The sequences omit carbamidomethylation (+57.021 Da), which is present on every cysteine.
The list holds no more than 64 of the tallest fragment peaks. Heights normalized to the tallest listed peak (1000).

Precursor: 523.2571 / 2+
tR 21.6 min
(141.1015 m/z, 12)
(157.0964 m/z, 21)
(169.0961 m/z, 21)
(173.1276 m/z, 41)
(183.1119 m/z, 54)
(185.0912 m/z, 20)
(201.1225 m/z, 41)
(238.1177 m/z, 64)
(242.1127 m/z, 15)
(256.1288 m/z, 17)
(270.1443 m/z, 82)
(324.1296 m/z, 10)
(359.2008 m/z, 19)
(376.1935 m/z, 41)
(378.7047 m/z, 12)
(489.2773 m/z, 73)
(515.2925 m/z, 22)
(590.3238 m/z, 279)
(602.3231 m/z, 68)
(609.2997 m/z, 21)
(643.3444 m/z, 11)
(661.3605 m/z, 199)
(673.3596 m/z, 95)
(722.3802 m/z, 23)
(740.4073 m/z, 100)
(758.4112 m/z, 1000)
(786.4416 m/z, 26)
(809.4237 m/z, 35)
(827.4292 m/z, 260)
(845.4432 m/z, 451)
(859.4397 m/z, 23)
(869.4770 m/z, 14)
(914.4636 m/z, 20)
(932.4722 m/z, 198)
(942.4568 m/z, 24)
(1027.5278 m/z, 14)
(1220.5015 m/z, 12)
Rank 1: GEHLTGEFR
Match confidence: very likely
Elemental formula: C45H68N14O15
Monoisotopic mass: 1044.4989 Da
Error: +0.8 ppm
Bonds covered: 3 of 8
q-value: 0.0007
Protein: GH16740p (GstT4, Q8MRM0)
Position in protein: 40-48
Taxon: Drosophila melanogaster
Ion assignments: 324.1296 (b3) | 609.2997 (y5) | 722.3802 (y6) | 859.4397 (y7)
Looks chimeric with: LSSPATLNSR/2 at m/z 523.29, with 201.1225 (b2) | 376.1935 (y3) | 489.2773 (y4) | 590.3238 (y5) | 661.3605 (y6) | 758.4112 (y7) | 845.4432 (y8)

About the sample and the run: Source organism: Drosophila melanogaster. Conditions of this sample: strain: S2 cells; material: nuclear extract; extract: immunoprecipitation eluate. Proteins were subjected to digestion with trypsin. The mass spectrometer used for acquisition was Orbitrap Fusion Lumos.